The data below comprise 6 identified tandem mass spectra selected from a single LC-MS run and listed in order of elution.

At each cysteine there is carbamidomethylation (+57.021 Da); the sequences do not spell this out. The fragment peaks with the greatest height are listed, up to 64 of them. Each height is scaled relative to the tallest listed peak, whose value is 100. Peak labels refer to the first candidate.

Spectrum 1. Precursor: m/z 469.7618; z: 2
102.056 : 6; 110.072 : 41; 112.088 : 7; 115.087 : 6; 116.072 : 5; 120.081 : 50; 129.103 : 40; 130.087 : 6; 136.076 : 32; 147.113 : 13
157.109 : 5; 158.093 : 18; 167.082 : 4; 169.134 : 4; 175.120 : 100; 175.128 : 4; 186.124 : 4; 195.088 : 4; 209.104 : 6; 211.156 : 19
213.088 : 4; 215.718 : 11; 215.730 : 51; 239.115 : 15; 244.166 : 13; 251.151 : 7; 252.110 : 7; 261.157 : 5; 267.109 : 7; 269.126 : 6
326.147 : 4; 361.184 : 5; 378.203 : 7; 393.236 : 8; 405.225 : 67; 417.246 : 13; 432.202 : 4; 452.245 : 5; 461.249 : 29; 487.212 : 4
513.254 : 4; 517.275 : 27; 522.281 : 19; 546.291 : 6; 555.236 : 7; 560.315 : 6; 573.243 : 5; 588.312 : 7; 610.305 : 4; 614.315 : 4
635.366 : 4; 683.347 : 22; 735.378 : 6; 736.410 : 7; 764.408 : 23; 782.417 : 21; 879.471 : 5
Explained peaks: y1 175.12; y3 417.25; y4 546.29; y5 683.35; y6 782.42; b3 393.24; b4 522.28; b5 635.37; b6 764.41; y1-H2O 157.11; y1-NH3 158.09; a6 736.41; prec-NH3++ 461.25; immonium E 102.06; immonium H 110.07; immonium R-NH3 112.09
Candidate: RVHELER, almost certain, 99%

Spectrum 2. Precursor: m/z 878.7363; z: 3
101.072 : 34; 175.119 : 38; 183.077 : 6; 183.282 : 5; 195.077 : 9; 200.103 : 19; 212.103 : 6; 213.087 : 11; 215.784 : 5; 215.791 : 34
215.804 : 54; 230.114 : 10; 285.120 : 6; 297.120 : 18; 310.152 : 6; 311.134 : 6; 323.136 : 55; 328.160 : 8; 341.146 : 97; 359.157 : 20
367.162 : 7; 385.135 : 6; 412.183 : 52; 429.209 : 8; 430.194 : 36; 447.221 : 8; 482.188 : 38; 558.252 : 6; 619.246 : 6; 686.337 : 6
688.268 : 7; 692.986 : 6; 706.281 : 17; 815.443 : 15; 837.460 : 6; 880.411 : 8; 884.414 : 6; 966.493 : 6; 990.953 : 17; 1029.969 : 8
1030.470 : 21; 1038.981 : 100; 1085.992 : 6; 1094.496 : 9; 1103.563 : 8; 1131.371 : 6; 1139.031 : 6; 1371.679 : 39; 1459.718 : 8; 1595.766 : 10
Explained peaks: y1 175.12; y7 837.46; y8 966.49; y9 1103.56; y12 1371.68; y12++ 686.34; y14 1595.77; y16++ 884.41; y19++ 1038.98; b3 359.16; b4 430.19; b5 558.25; y19-H2O++ 1029.97; y19-NH3++ 1030.47; y20-NH3++ 1094.50; b2-H2O 213.09; b3-H2O 341.15; b4-H2O 412.18; internal-QA 200.10; internal-TQ-H2O 212.10; internal-TQ 230.11; internal-QAQ 328.16; internal-PPDG 367.16; internal-PDGD 385.14; internal-TQAQ 429.21; internal-PPDGD 482.19; internal-PPDGDH 619.25; immonium Q 101.07
Candidate: ETQAQPPDGDHSPGNHEQSYVGKR, highly likely, 90%

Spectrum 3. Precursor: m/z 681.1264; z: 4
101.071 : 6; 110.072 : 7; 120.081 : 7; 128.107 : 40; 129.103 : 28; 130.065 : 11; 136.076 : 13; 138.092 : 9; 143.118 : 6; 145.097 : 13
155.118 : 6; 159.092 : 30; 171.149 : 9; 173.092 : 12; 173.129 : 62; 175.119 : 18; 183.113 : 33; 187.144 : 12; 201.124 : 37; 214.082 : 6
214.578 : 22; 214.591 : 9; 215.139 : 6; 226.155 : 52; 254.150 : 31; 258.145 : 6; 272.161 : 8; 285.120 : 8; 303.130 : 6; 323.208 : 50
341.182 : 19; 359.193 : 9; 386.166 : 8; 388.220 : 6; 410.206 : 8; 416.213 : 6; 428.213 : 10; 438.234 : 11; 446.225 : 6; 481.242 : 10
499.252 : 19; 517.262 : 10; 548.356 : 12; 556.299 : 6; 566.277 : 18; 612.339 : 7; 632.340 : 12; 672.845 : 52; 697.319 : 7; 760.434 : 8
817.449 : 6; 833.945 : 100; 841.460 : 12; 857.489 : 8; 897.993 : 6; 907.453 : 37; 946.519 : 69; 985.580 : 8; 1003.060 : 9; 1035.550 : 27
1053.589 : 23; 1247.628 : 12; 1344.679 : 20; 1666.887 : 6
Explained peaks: y1 175.12; y4 566.28; y5 697.32; y7 907.45; y8 1035.55; y10 1247.63; y11 1344.68; y11++ 672.85; y14 1666.89; y14++ 833.95; y14+++ 556.30; y15++ 897.99; y16++ 946.52; y17++ 1003.06; y18++ 1053.59; y22+++ 817.45; b2 201.12; b3 272.16; b4 359.19; b5 446.23; b2-H2O 183.11; b3-H2O 254.15; b4-H2O 341.18; b5-H2O 428.21; a2 173.13; internal-TA-CO 145.10; internal-TA 173.09; internal-IT-CO 187.14; internal-IT 215.14; internal-PK 226.16; internal-SGI 258.15; internal-ASSG 303.13; internal-PKP 323.21; internal-KPPD 438.23; internal-PKPPK 548.36; internal-PPKPPD 632.34; immonium Y 136.08
Candidate: VTASSGITIPKPPKPPDKPLMPYMR, almost certain, 99%

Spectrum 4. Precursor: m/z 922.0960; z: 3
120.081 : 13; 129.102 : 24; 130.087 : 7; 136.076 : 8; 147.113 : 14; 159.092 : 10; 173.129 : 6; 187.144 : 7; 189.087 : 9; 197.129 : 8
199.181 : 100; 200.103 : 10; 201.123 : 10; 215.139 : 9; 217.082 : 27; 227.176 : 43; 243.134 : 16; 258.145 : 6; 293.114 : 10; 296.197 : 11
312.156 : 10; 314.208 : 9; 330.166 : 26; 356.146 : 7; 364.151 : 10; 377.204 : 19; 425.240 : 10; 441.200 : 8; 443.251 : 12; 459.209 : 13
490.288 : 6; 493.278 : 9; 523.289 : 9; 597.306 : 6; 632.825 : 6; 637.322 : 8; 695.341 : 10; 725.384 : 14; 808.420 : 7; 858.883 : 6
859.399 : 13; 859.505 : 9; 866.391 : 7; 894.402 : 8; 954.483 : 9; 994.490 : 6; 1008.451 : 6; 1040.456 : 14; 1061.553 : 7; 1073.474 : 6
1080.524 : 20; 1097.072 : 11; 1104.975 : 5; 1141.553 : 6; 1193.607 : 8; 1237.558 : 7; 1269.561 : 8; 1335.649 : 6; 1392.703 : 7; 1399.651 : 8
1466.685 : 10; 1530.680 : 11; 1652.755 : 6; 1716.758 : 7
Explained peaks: y1 147.11; y3 377.20; y4 490.29; y5 637.32; y7 866.39; y8 994.49; y9 1141.55; y11 1399.65; y12 1530.68; y13 1716.76; y13++ 858.88; y14++ 894.40; y16++ 1040.46; y17++ 1104.98; y20++ 1269.56; b2 227.18; b3 314.21; b4 443.25; y1-H2O 129.10; y1-NH3 130.09; y2-H2O 258.15; y11-CH4SO 1335.65; y12-CH4SO 1466.69; y13-CH4SO 1652.76; y16-CH4SO++ 1008.45; y20-CH4SO++ 1237.56; b3-H2O 296.20; b4-H2O 425.24; a2 199.18; internal-LS-CO 173.13; internal-LT-CO 187.14; internal-SE-CO 189.09; internal-LT-H2O 197.13; internal-LS 201.12; internal-LT 215.14; internal-SE 217.08; internal-EL 243.13; internal-EY 293.11; internal-LSE-H2O 312.16; internal-LSE 330.17; internal-YEA 364.15; internal-SELE 459.21; immonium F 120.08; immonium Y 136.08; immonium W 159.09
Candidate: LLSELEYEAWMEEFKNDM[Oxidation]LTEK, almost certain, 99%

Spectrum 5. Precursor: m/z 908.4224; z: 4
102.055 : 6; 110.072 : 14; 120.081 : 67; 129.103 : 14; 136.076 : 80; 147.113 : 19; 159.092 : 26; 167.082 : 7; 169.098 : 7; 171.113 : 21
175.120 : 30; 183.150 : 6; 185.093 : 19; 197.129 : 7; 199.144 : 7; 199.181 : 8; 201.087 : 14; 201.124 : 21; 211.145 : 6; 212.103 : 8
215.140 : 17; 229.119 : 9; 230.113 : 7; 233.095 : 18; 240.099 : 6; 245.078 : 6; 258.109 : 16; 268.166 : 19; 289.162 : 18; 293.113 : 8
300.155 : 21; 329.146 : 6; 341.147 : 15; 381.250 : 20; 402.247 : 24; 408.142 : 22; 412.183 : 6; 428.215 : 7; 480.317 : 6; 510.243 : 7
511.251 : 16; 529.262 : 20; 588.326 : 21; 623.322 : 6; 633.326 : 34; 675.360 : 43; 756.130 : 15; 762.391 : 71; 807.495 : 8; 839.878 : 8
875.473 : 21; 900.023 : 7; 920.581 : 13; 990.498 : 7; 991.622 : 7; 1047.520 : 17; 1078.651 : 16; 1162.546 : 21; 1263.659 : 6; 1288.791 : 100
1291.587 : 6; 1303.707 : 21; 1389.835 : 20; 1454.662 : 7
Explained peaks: y1 175.12; y2 289.16; y3 402.25; y4 588.33; y5 675.36; y6 762.39; y7 875.47; y8 990.50; y9 1047.52; y10 1162.55; y11 1291.59; y12 1454.66; b5-H2O 510.24; b6-H2O 623.32; a1 102.06; a2 233.10; internal-PA 169.10; internal-LS 201.12; internal-DL 229.12; internal-DE 245.08; internal-PAV 268.17; internal-EY 293.11; internal-PAVL 381.25; internal-YDE 408.14; internal-PAVLV 480.32; immonium F 120.08; immonium Y 136.08; immonium W 159.09
Candidate: EMPAVLVFKDETYFVYDEYEDGDLSSWINR, highly likely, 90%
Further peaks fit a co-eluting peptide: VAEQTPLSALYLASLIK [z=2] - y1 147.11; b2 171.11; b3 300.16; b4 428.22; b5 529.26; y7 807.50; y8 920.58; y9 991.62; y10 1078.65; y12 1288.79; y13 1389.84

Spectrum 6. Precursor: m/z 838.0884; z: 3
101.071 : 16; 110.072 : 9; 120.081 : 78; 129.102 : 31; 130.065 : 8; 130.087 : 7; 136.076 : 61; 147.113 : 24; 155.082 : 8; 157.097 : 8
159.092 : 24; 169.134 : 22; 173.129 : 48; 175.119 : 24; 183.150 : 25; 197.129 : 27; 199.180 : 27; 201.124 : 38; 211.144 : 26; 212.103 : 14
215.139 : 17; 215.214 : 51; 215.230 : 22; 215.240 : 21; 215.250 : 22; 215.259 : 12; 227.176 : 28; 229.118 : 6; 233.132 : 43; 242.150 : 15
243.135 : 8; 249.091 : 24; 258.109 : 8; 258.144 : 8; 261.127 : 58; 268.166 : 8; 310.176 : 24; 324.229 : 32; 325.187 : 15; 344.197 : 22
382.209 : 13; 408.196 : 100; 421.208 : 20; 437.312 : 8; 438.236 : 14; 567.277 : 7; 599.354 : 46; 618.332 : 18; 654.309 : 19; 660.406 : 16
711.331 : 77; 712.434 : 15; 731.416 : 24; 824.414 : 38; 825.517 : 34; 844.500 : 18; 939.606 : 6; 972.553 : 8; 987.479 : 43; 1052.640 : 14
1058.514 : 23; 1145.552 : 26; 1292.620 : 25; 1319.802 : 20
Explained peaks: y1 147.11; y2 310.18; y3 438.24; y4 567.28; y5 654.31; y6 711.33; y7 824.41; y8 987.48; y9 1058.51; y10 1145.55; y11 1292.62; b2 261.13; b3 408.20; b5 618.33; b6 731.42; b7 844.50; b8 972.55; y1-H2O 129.10; y1-NH3 130.09; y3-NH3 421.21; b2-CH4SO 197.13; b3-CH4SO 344.20; a2 233.13; internal-PI-CO 183.15; internal-PI 211.14; internal-LQ 242.15; internal-TM[Oxidation] 249.09; internal-EQ 258.11; internal-LGS 258.14; internal-PIL 324.23; internal-PILL 437.31; immonium Q 101.07; immonium F 120.08; immonium Y 136.08
Candidate: M[Oxidation]LFPILLQTM[Oxidation]FSAYLGSEQYK, almost certain, 99%
Further peaks fit a co-eluting peptide: ILEPGLNILIPVLDR [z=2] - y1 175.12; b2 227.18; y5 599.35; y6 712.43; y7 825.52; y9 1052.64; y12 1319.80

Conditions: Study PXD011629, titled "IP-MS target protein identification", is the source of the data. Antibody cross-linked to CNBr-activated Sepharose 4B, pull-down from membrane or nuclear extracts; target band excised from Coomassie-stained SDS-PAGE, in-gel digested; LC-MS/MS on Q Exactive or LTQ Orbitrap Velos. Experimental condition: material: SDS-PAGE gel band of immunoprecipitate; treatment: immunoprecipitation with monoclonal antibody; extract: antibody pull-down, in-gel digest. Digestion enzyme: trypsin. The data were collected using HCD fragmentation.